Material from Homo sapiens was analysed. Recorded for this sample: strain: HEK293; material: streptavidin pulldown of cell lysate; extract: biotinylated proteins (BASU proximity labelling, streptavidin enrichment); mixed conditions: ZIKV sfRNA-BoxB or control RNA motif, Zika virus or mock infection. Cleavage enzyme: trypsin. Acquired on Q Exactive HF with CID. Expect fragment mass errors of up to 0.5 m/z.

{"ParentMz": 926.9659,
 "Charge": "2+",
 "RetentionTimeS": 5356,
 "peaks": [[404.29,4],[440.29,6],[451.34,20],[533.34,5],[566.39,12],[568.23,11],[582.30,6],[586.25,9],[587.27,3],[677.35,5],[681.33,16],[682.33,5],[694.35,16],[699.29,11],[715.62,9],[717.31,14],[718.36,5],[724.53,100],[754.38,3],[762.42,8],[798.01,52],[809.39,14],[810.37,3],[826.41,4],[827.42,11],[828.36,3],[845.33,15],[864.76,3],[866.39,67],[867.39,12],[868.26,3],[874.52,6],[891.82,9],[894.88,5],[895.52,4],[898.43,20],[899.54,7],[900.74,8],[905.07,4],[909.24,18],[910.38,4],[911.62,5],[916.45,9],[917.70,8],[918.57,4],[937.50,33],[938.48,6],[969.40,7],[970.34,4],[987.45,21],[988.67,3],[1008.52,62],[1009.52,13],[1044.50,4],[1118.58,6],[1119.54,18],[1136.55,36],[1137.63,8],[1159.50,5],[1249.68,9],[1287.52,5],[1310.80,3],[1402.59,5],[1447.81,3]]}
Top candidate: EEFPTLQAAGDQDK(+304.21)
Confidence in the match: secure, 99%
PTMs: a TMTpro tag on K14 | Molecular formula: C74[13C]7H126N18[15N]2O29 | Calculated mass: 1851.9175 Da | Mass error: -0.1 ppm | Share of listed intensity explained: 79% | Cleavages seen: 11 of 13 | From protein: Protein PRRC2A (PRRC2A, P48634) | Position in protein: 168-181 | Organism: Homo sapiens | Measured neutral mass: 1851.917 Da | Stretches of unproven order: P4-T5
Identified fragments: 451.34 (y1); 566.39 (y2); 586.25 (b5-H2O); 587.27 (b5-H2O 13C); 677.35 (y3-NH3); 694.35 (y3); 699.29 (b6-H2O); 717.31 (b6); 718.36 (b6 13C); 724.53 (y11^2); 798.01 (y12^2); 809.39 (y4); 810.37 (y4 13C); 827.42 (b7-H2O); 845.33 (b7); 866.39 (y5); 867.39 (y5 13C); 898.43 (b8-H2O); 899.54 (b8-H2O 13C); 916.45 (b8); 937.50 (y6); 938.48 (y6 13C); 969.40 (b9-H2O); 987.45 (b9); 1008.52 (y7); 1009.52 (y7 13C); 1044.50 (b10); 1118.58 (y8-H2O); 1119.54 (y8-NH3); 1136.55 (y8); 1137.63 (y8 13C); 1159.50 (b11); 1249.68 (y9); 1287.52 (b12); 1402.59 (b13); 1447.81 (y11)